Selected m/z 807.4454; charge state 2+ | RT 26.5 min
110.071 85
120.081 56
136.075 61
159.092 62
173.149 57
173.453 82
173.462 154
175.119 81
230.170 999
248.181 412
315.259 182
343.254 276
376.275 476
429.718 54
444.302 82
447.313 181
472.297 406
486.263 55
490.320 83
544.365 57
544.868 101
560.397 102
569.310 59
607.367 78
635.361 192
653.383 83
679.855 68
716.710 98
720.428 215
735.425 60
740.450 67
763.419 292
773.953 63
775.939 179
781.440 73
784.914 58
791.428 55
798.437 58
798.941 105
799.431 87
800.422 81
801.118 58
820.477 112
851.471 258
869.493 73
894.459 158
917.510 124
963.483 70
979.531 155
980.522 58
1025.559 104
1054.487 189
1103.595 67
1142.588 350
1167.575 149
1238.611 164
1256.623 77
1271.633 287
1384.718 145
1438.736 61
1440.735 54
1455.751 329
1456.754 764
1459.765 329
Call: [+229.1629]-LEYQMC[+57.0215]LAK[+229.1629]
Posterior probability: 0.99
Theoretical neutral mass: 1612.8723 Da
Share of listed intensity explained: 54%
Protein: E3 ubiquitin-protein ligase LRSAM1 (LRSAM1, Q6UWE0)
Location: 18-26
Measured neutral mass: 1612.876 Da
Order not shown by the fragments: none
Fragment matches: 136.08 (Imm-Y), 230.17 (whole tag), 315.26 (a1+), 343.25 (b1+), 376.28 (y1+), 444.30 (a2+), 447.31 (y2+), 472.30 (b2+), 560.40 (y3+), 607.37 (a3+), 635.36 (b3+), 720.43 (y4+), 735.43 (a4+), 763.42 (b4+), 798.44 (p-H2O++), 798.94 (p-H2O++ isotope), 851.47 (y5+), 894.46 (b5+), 979.53 (y6+), 1054.49 (b6+), 1142.59 (y7+), 1167.58 (b7+), 1238.61 (b8+), 1271.63 (y8+)

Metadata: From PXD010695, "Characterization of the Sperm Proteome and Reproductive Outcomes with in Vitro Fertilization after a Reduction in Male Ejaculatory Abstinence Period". The biological material was derived from Homo sapiens. Sample conditions: material: sperm from semen; clinical group: normal. The protease used was trypsin. Which instrument and fragmentation? Orbitrap Fusion and HCD.